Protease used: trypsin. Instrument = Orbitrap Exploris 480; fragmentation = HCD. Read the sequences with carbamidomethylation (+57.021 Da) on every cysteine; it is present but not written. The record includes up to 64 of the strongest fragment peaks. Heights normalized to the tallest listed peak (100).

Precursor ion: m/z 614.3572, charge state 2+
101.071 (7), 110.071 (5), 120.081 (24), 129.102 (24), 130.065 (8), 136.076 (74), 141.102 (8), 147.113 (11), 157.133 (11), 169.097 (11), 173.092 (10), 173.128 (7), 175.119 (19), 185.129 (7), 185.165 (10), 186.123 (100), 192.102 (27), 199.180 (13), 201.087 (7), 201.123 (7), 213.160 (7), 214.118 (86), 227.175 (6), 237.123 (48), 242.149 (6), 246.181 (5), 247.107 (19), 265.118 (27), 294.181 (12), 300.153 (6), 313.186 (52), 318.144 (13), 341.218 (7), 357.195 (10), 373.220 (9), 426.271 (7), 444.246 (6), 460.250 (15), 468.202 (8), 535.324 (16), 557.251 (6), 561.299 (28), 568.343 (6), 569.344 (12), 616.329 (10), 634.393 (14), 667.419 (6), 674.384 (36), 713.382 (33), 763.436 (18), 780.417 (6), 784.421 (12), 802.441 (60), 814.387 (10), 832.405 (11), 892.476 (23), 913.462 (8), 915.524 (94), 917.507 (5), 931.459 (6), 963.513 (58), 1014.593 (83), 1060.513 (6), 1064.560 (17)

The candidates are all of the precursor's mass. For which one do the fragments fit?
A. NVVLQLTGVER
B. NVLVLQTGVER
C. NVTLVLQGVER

Candidate A. Matching b and y ions: 11 for A, 8 for B and 4 for C.

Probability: 99%
Fragment annotation:
y1: 175.119
y4: 460.250
y5: 561.299
y6: 674.384
y7: 802.441
y8: 915.524
y9: 1014.593
b2: 214.118
b3: 313.186
b4: 426.271
b6: 667.419
a2: 186.123
int VL-CO: 185.165
int VL: 213.160
int LQ: 242.149
int VLQ: 341.218
imm(Q): 101.071
Probable second peptide in the scan: YTAEEVGAIFK [z=2] - y1 147.113, b2 265.118, y2 294.181, y5 535.324, y6 634.393, y7 763.436, y8 892.476, y9 963.513, y10 1064.560